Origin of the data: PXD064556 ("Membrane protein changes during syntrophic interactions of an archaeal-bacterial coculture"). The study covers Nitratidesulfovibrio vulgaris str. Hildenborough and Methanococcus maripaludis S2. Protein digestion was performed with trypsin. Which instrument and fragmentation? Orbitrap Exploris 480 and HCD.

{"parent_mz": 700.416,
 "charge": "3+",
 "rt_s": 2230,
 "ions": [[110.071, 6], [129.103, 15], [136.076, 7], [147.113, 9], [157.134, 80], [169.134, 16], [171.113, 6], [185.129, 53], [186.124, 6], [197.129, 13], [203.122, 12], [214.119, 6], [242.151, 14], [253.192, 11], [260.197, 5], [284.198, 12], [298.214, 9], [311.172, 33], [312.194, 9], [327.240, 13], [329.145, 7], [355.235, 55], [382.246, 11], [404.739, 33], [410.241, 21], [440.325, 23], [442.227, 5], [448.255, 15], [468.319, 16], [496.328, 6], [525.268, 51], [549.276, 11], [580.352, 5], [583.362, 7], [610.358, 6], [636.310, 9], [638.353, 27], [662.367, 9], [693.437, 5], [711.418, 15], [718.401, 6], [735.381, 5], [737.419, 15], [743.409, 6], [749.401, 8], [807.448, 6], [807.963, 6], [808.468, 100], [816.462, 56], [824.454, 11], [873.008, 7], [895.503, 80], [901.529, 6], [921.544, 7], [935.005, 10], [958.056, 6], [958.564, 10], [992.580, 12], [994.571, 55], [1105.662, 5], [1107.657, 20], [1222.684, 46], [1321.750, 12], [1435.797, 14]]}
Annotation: 147.113 = y(1); 260.197 = y(2); 496.328 = y(4); 583.362 = y(5); 711.418 = y(7); 808.468 = y(8); 404.739 = y(8)^2+; 895.503 = y(9); 448.255 = y(9)^2+; 994.571 = y(10); 1107.657 = y(11); 1222.684 = y(12); 1321.750 = y(13); 1435.797 = y(14); 718.401 = y(14)^2+; 816.462 = y(16)^2+; 873.008 = y(17)^2+; 958.056 = y(19)^2+; 185.129 = b(2); 298.214 = b(3); 355.235 = b(4); 468.319 = b(5); 992.580 = b(10); 1105.662 = b(11); 129.103 = y(1)-H2O; 157.134 = a(2); 327.240 = a(4); 440.325 = a(5); 169.134 = internal PV-CO; 171.113 = internal LG; 186.124 = internal VN-CO; 197.129 = internal PV; 214.119 = internal VN; 284.198 = internal ILG; 311.172 = internal PVN; 329.145 = internal NVD; 410.241 = internal PVNV; 525.268 = internal PVNVD; 549.276 = internal PGASHV; 638.353 = internal PVNVDI; 110.071 = H immonium; 958.564 = y(19)^2+ iso1
Matches:
  AILGLPVNVDIVSPGASHVIK - very high, 99%
Explained intensity: 84%; Stretches of unproven order: A1-I2, P6-V7, G15-A16, H18-V19